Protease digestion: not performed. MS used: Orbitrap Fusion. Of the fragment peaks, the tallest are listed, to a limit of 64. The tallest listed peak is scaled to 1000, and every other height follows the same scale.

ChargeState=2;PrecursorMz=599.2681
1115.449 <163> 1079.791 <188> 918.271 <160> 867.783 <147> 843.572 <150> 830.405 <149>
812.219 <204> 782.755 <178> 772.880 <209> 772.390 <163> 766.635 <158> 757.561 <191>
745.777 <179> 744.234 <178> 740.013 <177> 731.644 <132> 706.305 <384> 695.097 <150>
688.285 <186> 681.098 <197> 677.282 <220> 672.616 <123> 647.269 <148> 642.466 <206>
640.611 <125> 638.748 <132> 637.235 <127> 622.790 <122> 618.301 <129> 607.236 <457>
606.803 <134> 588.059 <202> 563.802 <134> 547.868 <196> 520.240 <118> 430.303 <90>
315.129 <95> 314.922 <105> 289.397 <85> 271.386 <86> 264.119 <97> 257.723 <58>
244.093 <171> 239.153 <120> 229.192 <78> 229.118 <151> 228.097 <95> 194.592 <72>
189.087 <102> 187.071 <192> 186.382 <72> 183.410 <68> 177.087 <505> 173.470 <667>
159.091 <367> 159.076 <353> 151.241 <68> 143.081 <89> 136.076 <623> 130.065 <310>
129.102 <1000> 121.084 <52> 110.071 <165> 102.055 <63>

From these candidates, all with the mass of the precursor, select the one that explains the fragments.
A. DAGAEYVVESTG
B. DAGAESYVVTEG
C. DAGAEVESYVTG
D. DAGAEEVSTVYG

A = DAGAEYVVESTG. Matched b and y ions by option: 7 for A, 3 for B, 4 for C and 3 for D.

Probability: 0.99
Matched peaks: 177.087 -> y2, 264.119 -> y3, 187.071 -> b2, 244.093 -> b3, 315.129 -> b4, 607.236 -> b6, 706.305 -> b7, 159.076 -> a2, 102.055 -> immonium E, 136.076 -> immonium Y